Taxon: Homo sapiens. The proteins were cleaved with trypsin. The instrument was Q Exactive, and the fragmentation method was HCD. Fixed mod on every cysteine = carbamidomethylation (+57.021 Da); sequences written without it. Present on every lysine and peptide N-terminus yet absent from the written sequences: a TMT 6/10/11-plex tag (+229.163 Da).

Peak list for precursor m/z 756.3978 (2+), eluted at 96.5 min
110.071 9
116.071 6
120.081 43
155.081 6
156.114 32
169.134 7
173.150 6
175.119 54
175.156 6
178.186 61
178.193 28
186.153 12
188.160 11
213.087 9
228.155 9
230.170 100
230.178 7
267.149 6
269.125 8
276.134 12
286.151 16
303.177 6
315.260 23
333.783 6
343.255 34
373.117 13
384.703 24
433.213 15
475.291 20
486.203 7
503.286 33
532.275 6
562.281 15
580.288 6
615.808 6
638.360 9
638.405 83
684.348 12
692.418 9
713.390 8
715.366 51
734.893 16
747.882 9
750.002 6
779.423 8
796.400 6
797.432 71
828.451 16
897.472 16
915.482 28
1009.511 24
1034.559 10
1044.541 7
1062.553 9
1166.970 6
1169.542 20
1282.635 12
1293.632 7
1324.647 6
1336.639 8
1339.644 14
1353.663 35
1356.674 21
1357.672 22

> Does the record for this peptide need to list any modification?
No modification to report.

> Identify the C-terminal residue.
The residue is arginine (R).

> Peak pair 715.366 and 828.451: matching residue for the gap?
Observed 113.085, residue mass 113.084, matched to leucine or isoleucine (L/I).

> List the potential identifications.
LCPDISFFQR (0.99)

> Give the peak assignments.
y1: 175.119
y2: 303.177
y5: 684.348
y6: 797.432
y8: 1009.511
y9: 1169.542
b1: 343.255
b2: 503.286
b4: 715.366
b5: 828.451
b6: 915.482
b7: 1062.553
y2-NH3: 286.151
y4-NH3: 580.288
y6-H2O: 779.423
b6-H2O: 897.472
b7-H2O: 1044.541
a1: 315.260
a2: 475.291
a7: 1034.559
precursor-NH3 2+: 747.882
int. PD: 213.087
int. FQ: 276.134
int. CPD: 373.117
int. CPDI: 486.203
immonium F: 120.081
intact tag: 230.170

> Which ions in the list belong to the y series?
y1, y2, y5, y6, y8 and y9.